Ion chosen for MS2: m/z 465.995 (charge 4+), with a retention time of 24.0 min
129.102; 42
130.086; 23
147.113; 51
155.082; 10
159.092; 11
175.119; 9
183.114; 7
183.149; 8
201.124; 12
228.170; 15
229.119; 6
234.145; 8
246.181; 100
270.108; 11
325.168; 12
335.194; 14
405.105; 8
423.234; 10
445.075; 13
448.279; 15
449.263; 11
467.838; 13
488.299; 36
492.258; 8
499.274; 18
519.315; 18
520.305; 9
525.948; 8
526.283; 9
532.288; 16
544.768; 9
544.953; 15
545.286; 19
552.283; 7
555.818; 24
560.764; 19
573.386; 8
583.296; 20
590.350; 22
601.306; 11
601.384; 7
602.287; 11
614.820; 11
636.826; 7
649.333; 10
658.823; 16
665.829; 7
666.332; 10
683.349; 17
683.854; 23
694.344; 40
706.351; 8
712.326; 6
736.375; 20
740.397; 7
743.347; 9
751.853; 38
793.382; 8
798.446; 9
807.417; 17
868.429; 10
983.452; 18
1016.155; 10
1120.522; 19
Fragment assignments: y1 +K at 147.11, y2 +V at 246.18, y10^2 at 614.82, y11^2 +H at 683.35, y13^3 +PL at 525.95, y14^3 +G at 544.95, y15^3 +D at 583.30, b2 +ID at 229.12, b11^2 at 658.82, y1-H2O at 129.10, y1-NH3 at 130.09, y2-H2O at 228.17, b9-H2O^2 at 492.26, a2 at 201.12, int. DGP at 270.11, int. PEWLAD at 712.33, imm. W at 159.09, y13^3 13C at 526.28, y14^3 13C at 545.29, y11^2 13C at 683.85
Peptide candidates:
1. IDGPLHDRPEWLADVK	near certain, 99%
PTMs: none | Chemical formula: C84H129N23O25 | Calculated monoisotopic mass: 1859.9530 Da | Matched intensity: 41% | Bonds covered: 8 of 15 | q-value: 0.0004 | Source protein: Host cell attachment protein (CCNA_02604, A0A0H3CAZ2) | Protein positions: 25-40
Probably mixed in: RIAFISGPETFR/3 at m/z 465.26, with y1 at 175.12, y3 at 423.23, b4 at 488.30, b5 at 601.38, y5 at 649.33, y6 at 706.35, y7 at 793.38

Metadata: The sample was taken from Caulobacter vibrioides NA1000. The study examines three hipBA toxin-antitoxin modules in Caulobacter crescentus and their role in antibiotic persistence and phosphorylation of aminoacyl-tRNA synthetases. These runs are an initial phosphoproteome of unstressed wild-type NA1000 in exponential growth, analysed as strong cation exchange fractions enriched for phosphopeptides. Sample details: strain: NA1000; material: cells; genotype: wild type; time: exponential phase; medium: PYE; extract: SCX fraction, IMAC phosphopeptide enrichment. Proteins were subjected to digestion with trypsin. Instrument: Q Exactive, HCD.